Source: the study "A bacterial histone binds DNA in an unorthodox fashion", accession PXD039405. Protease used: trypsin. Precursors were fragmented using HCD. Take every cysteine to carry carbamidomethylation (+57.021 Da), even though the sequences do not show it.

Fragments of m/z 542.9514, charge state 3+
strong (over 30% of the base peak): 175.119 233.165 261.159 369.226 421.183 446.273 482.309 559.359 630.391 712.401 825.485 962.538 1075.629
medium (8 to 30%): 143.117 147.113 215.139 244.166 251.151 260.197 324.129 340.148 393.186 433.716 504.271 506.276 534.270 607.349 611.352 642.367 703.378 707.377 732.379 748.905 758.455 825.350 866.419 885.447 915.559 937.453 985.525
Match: MPDAHIGFQALGLTR (prob. 99%)
Modified residues: none; Theoretical neutral mass: 1625.8348 Da; Mass error: -1.5 ppm; Share of listed intensity explained: 34%; Bonds covered: 8 of 14; Protein: Phosphatidylglycerol--prolipoprotein diacylglyceryl transferase (lgt, P60967); Location: 297-311; Protein's organism: Bdellovibrio bacteriovorus; Measured neutral mass: 1625.832 Da; Stretches of unproven order: M1-D3, A4-H5, G7-F8, G12-T14
Interpreted peaks: [(175.119, "y1"), (324.129, "int(DAH)"), (421.183, "int(PDAH)"), (446.273, "y4"), (534.270, "int(PDAHI)"), (559.359, "y5"), (630.391, "y6"), (642.367, "y12^2"), (758.455, "y7"), (962.538, "y9"), (1075.629, "y10")]
Probable second peptide in the scan: LFLTEIPPR, charge 2, m/z 543.32; its peaks: b2 261.159, y3 369.226, y4 482.309, y5 611.352, y6 712.401, y7 825.485